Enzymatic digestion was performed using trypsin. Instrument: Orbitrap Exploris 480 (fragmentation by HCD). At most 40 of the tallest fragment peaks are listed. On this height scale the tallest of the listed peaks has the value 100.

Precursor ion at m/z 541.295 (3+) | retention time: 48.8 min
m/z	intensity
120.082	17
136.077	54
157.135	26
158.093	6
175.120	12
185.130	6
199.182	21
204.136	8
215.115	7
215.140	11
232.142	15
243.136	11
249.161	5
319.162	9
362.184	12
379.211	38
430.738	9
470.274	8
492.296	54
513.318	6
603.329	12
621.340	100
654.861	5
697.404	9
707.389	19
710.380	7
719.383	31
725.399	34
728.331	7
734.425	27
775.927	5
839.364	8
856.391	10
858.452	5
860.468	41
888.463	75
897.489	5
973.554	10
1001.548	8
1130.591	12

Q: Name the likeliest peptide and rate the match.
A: AIERAPSYIEIFGR
How sure: 0.99
Next best: none

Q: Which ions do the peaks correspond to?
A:
- y1, 175.120
- y2, 232.142
- y3, 379.211
- y4, 492.296
- y5, 621.340
- y6, 734.425
- y7, 897.489
- y11 2+, 654.861
- y12 2+, 719.383
- y13 2+, 775.927
- b2, 185.130
- b4, 470.274
- b7, 725.399
- b8, 888.463
- b9, 1001.548
- b10, 1130.591
- y1-NH3, 158.093
- y2-NH3, 215.115
- y3-NH3, 362.184
- y5-H2O, 603.329
- y12-H2O 2+, 710.380
- b7-H2O, 707.389
- a2, 157.135
- a7, 697.404
- a8, 860.468
- a9, 973.554
- internal-IE-CO, 215.140
- internal-IE, 243.136
- immonium F, 120.082
- immonium Y, 136.077

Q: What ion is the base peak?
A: What appears at m/z 621.340 is y5, namely the last 5 residues (EIFGR), charge 1+.

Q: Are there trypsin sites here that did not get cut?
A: 1; cleavage was missed after R4.